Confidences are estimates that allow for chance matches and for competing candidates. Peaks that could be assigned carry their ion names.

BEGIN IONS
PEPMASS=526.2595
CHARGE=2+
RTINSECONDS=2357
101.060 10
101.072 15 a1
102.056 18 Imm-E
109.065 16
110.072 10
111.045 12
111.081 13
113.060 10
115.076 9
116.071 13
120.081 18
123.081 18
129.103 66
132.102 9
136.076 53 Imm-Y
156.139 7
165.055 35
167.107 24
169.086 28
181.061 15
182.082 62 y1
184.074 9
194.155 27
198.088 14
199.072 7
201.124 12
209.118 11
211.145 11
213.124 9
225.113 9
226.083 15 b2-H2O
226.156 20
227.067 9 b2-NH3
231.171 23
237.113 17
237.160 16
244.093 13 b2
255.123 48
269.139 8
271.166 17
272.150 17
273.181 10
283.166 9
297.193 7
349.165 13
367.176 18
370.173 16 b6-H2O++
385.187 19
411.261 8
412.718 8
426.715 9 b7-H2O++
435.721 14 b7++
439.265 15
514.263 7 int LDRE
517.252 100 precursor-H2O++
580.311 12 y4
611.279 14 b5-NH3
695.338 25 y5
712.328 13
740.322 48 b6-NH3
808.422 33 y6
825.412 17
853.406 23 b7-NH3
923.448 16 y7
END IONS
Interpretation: QDLDRELY
Match probability: 99%
Next best: none close
Modified residues: none
Elemental formula: C45H70N12O17
Calculated mass: 1050.4982 Da
Error: +5.9 ppm
Cleavages seen: 5 of 7
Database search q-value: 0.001

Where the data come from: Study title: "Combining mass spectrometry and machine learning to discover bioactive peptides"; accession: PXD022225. In terms of species, the sample is from Mus musculus. Sample details: material: brain; strain: C57BL/KS; genotype: Lepr db/+; health: lean control; time: age 15 weeks. No protease digestion was performed before the peptides were measured. Tandem mass spectra were obtained by HCD.